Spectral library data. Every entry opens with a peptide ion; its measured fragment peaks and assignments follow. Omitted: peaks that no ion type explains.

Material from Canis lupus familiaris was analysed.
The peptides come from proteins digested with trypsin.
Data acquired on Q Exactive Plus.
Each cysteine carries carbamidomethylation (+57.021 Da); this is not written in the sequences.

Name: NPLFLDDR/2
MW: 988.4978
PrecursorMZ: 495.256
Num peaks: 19
70.066 765 P immonium
86.097 999 L/I immonium
87.056 67 a1
112.087 40 R-17 immonium
120.081 217 F immonium
175.119 411 y1
183.149 212 internal PL-28
184.108 84 a2
211.144 102 internal PL
212.103 127 b2
233.165 76 internal LF-28
261.160 58 internal LF
290.146 675 y2
308.160 188 b3-17
325.187 119 b3
405.173 223 y3
518.257 212 y4
665.325 574 y5
778.408 162 y6
Probability correct: 99%

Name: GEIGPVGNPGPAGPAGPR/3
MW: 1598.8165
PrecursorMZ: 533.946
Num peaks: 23
127.087 164 internal GP-28
141.102 109 internal PA-28
155.081 381 internal GP
159.076 284 a2
169.097 108 internal PA
169.133 250 internal PV-28
175.119 89 y1
187.071 355 b2
197.129 109 internal PV
226.119 95 internal GPA
254.150 225 internal GPV
323.169 111 internal PGPA
329.192 121 y3
368.193 128 internal PVGN
380.192 128 internal PGPAG
400.230 110 y4
497.282 303 y5
554.304 469 y6
625.343 249 y7
722.394 999 y8
779.416 299 y9
876.469 865 y10
1047.528 156 y12
Probability correct: 99%

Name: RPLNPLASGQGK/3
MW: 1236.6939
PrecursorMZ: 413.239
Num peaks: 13
86.097 875 L/I immonium
87.056 81 N immonium
101.071 102 Q immonium
129.102 287 y1-18
147.113 153 y1
159.076 59 internal AS
175.119 315 b3-18^2
204.134 144 y2
367.245 93 b3
453.294 70 a4
476.247 130 y5
481.288 999 b4
547.283 320 y6
Probability correct: 99%

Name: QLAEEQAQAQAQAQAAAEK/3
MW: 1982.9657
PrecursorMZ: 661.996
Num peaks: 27
147.113 255 y1
200.103 999 internal QA
201.087 386 internal AE
214.155 251 a2
242.150 151 b2
271.140 340 internal AQA
276.156 201 y2
296.161 155 b3-17
313.186 147 b3
328.162 240 internal QAQ
342.177 171 internal AQAA
347.193 294 y3
418.229 356 y4
425.207 173 b4-17
442.228 158 b4
489.267 425 y5
571.274 291 b5
617.326 233 y6
688.365 660 y7
699.332 528 b6
753.344 248 b7-17
770.366 208 b7
816.422 382 y8
887.459 666 y9
998.494 160 y10-17
1015.509 147 y10
1086.550 238 y11
Probability correct: 99%

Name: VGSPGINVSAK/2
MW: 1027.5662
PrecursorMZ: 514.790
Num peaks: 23
72.081 999 V immonium
84.081 152 K-17 immonium
86.097 229 L/I immonium
129.102 311 a2
145.061 69 internal GS
147.113 213 y1
155.081 182 internal PG
157.097 639 b2
185.092 54 internal SP
218.150 78 y2
244.129 121 b3
268.166 54 internal PGI
305.181 165 y3
382.208 126 internal PGIN
393.229 744 y8^2
404.251 79 y4
427.740 108 y9-18^2
481.277 85 internal PGINV
518.294 171 y5
631.378 150 y6
688.398 370 y7
785.451 293 y8
929.506 112 y10
Probability correct: 99%